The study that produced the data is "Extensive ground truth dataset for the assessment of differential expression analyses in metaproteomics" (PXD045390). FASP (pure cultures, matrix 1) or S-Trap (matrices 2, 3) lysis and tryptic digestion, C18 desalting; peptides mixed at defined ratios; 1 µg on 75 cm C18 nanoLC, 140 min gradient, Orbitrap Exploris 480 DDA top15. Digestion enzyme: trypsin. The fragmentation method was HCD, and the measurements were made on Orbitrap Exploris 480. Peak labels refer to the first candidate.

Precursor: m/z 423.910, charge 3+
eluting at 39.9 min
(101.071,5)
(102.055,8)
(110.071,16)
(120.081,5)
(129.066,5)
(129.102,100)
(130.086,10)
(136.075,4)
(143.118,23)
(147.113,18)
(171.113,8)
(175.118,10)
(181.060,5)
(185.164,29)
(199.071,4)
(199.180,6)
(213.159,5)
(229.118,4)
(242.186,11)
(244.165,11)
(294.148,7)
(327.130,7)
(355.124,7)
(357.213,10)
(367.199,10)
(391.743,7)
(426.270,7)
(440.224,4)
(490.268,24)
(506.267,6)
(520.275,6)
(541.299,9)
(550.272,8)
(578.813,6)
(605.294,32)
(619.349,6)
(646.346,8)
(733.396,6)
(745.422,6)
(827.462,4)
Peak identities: 147.113: y1, 244.165: y2, 357.213: y6^2, 827.462: y7, 578.813: y10^2, 213.159: b2, 129.102: y1-H2O, 130.086: y1-NH3, 520.275: y9-H2O^2, 185.164: a2, 102.055: Imm-E
Candidate peptides:
#1 LVETNLNK[Carbamidomethyl]GPK (70%)